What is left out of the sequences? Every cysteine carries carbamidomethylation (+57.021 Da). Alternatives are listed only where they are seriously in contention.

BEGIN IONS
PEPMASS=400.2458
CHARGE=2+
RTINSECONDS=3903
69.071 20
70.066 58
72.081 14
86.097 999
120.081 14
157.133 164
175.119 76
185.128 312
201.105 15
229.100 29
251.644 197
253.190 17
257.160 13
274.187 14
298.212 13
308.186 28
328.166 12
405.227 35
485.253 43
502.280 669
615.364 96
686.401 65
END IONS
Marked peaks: 70.07 (Imm-P), 72.08 (Imm-V), 86.10 (Imm-L/I), 157.13 (a2), 175.12 (y1), 185.13 (b2), 201.11 (internal PM-CO), 229.10 (internal PM), 251.64 (y4(2+)), 257.16 (y2-NH3), 274.19 (y2), 298.21 (b3), 308.19 (y5(2+)), 328.17 (internal PMV), 405.23 (y3), 485.25 (y4-NH3), 502.28 (y4), 615.36 (y5), 686.40 (y6)
Peptide candidates:
#1 LAIPMVR (99%)
PTMs: none
Calculated mass: 798.4786 Da
Precursor mass error: -1.9 ppm
Explained intensity: 98%
Protein: Phospho-N-acetylmuramoyl-pentapeptide-transferase (mraY, A0ABX6ELC0)
Order taken from the database: none

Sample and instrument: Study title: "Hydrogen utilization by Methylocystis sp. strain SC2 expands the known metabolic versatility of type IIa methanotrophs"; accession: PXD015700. Sample: Methylocystis hydrogenophila. Protease used: trypsin. Data acquired on Q Exactive.